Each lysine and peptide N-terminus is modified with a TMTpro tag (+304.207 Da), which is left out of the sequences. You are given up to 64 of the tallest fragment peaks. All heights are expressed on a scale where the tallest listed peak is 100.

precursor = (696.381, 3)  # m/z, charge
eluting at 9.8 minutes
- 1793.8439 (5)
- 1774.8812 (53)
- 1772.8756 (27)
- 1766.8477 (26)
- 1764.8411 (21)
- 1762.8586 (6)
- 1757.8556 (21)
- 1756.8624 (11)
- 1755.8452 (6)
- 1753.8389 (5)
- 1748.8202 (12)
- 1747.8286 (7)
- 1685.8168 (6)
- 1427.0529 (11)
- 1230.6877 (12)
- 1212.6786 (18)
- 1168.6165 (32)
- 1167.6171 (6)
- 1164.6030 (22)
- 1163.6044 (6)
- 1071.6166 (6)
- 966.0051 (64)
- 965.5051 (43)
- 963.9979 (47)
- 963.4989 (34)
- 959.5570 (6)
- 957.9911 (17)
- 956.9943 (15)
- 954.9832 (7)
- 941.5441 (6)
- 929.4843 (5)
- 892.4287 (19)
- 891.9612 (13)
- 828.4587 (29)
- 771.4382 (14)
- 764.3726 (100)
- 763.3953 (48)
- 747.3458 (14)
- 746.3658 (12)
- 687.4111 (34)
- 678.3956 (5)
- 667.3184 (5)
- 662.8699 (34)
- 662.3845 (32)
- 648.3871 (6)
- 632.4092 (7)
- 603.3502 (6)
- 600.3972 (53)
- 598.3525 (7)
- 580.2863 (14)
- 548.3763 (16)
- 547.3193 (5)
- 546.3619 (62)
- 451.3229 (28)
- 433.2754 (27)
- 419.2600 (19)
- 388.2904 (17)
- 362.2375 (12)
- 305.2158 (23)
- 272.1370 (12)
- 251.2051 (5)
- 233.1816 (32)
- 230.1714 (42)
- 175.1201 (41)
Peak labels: y1 (175.1201); y2-NH3 (272.1370); cleaved tag (305.2158); b1 (419.2600); b2 (547.3193); y5 (580.2863); b5++ (598.3525); b6++ (662.3845); y9++ (662.8699); y6 (667.3184); b4-NH3 (746.3658); y7-NH3 (747.3458); b4 (763.3953); y7 (764.3726); y8 (892.4287)
ID: NQTDKQPSGSFNR
Chance of being right: 0.99
Runners-up: n/a
Share of listed intensity explained: 28%
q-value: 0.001
Organism: Mus musculus

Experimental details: Derived from Mus musculus. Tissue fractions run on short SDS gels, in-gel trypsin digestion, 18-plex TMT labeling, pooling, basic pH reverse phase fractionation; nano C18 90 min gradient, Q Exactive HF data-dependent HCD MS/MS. Sample conditions: run type: fraction series; material: white adipose tissue; fraction: basic pH reverse phase fraction 26. Peptides were produced with trypsin as the protease. Peptides were fragmented with HCD and the spectra were recorded on Q Exactive HF.